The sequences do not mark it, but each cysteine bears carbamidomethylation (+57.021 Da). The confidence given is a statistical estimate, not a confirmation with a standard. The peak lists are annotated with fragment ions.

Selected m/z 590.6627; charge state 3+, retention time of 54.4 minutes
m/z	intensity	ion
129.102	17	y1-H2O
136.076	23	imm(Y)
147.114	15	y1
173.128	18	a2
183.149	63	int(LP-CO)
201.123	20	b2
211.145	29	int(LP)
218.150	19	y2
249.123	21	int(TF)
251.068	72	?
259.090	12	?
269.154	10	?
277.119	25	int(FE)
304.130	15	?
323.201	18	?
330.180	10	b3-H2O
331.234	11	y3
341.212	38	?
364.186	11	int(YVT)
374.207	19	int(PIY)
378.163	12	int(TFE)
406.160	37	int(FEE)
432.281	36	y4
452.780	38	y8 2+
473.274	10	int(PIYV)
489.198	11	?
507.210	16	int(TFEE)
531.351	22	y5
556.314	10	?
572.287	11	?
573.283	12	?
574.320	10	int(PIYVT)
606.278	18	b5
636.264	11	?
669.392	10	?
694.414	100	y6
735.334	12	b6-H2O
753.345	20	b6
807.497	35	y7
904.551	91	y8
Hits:
1. VTFEEFLPIYVTLAK (99%)
Formula: C87H132N16O23 | Calculated monoisotopic mass: 1768.9651 Da | Mass error: +0.6 ppm | Intensity explained: 77% | Backbone bonds with an ion: 11 of 14 | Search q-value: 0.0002 | Observed mass: 1768.966 Da | Order taken from the database: V1-T2, F3-E5

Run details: The sample originates from Pocillopora acuta. Sample conditions: material: whole larvae (pool of 10); time: planula larva. Protease: trypsin. Mass spectrometer: Q Exactive HF. Fragmentation method: HCD.